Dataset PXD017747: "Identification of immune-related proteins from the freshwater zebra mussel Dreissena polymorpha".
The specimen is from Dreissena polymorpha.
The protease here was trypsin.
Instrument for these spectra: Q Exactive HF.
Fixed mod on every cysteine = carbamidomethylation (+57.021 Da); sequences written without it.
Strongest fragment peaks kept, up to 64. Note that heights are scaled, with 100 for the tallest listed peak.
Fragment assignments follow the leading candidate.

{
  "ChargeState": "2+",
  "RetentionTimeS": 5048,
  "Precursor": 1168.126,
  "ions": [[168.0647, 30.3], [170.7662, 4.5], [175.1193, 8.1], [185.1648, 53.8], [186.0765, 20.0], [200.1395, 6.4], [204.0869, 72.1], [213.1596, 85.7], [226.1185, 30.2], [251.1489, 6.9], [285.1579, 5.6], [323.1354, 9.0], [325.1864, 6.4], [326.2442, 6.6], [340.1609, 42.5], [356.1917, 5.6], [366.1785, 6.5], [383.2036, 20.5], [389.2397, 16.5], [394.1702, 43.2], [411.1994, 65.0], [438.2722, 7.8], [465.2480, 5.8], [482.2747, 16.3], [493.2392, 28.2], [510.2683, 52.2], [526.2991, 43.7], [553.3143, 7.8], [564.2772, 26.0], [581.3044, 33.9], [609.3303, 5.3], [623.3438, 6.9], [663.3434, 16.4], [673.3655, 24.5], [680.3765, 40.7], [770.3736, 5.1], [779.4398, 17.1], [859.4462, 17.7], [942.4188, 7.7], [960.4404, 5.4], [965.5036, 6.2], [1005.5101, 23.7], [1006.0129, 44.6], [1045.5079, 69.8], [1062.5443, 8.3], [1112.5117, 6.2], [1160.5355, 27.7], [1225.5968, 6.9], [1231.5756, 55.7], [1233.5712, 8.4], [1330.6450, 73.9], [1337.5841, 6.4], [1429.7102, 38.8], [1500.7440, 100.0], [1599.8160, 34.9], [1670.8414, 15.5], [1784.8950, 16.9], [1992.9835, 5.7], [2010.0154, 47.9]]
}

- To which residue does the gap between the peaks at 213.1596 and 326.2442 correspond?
  Difference 113.0846, in line with leucine or isoleucine (L/I) (residue mass 113.0841).

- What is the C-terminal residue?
  That is lysine (K).

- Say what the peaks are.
  - 389.2397: y3+ +LEK
- 526.2991: y4+ +H
- 673.3655: y5+ +F
- 859.4462: y6+ +W
- 1045.5079: y8+ +GE
- 1160.5355: y9+ +D
- 1231.5756: y10+ +A
- 1330.6450: y11+ +V
- 1429.7102: y12+ +V
- 1500.7440: y13+ +A
- 1599.8160: y14+ +V
- 1670.8414: y15+ +A
- 1784.8950: y16+ +N
- 2010.0154: y19+ +PGA
- 1005.5101: y19++
- 213.1596: b2+ +VI
- 326.2442: b3+ +I
- 1992.9835: y19-NH3+
- 965.5036: b19-NH3++
- 185.1648: a2+
- 226.1185: internal-PGA
- 251.1489: internal-HL
- 285.1579: internal-NAV
- 340.1609: internal-PGAN
- 356.1917: internal-ANAV
- 411.1994: internal-PGANA
- 510.2683: internal-PGANAV
- 1006.0129: y19++ isotope

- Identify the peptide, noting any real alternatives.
  #1 VIIPGANAVAVVADGEWFHLEK (firm)

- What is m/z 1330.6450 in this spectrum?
  m/z 1330.6450 is assigned as y11+, that is, the last 11 residues (VADGEWFHLEK), charge 1+.

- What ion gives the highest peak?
  The peak at m/z 1500.7440 belongs to y13+, i.e. the last 13 residues (AVVADGEWFHLEK), charge 1+.